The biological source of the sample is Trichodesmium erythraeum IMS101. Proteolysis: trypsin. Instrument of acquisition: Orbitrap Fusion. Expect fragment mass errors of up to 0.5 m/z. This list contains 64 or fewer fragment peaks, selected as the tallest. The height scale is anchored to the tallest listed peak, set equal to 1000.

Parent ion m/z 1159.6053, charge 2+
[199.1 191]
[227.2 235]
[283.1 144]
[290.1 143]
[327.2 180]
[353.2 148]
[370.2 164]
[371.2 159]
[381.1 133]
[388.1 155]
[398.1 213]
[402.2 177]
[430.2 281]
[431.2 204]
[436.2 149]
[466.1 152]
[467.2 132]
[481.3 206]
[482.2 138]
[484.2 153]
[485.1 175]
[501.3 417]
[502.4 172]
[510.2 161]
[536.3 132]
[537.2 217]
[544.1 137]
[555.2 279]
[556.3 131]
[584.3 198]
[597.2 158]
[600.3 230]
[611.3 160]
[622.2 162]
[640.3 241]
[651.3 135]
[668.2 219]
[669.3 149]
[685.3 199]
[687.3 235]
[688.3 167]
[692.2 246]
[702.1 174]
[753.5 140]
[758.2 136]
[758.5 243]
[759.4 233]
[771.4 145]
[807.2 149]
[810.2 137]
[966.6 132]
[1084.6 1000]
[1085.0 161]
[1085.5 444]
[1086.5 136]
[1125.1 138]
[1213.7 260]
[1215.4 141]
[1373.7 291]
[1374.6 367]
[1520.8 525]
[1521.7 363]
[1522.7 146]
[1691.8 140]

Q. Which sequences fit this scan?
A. LLASNEGIFC[+57.0215]EPASAASVAGLLK (0.99)

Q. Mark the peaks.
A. a2 (199.1); b2 (227.2); y4 (430.2); b5-H2O (481.3); y5 (501.3); y5 isotope (502.4); y6 (600.3); b6-NH3 (611.3); b7-NH3 (668.2); b7 (685.3); y7 or y14++ (687.3); y8 (758.5); y12 (1084.6); y13 (1213.7); y14 (1373.7); a13 (1374.6); y15 (1520.8); y15 isotope (1521.7)

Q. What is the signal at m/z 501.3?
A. m/z 501.3 is identified as y5, representing the last 5 residues (AGLLK), charge 1+.

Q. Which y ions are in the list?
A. y4, y5, y6, y8, y12, y13, y14 and y15.

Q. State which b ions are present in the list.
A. b2 and b7.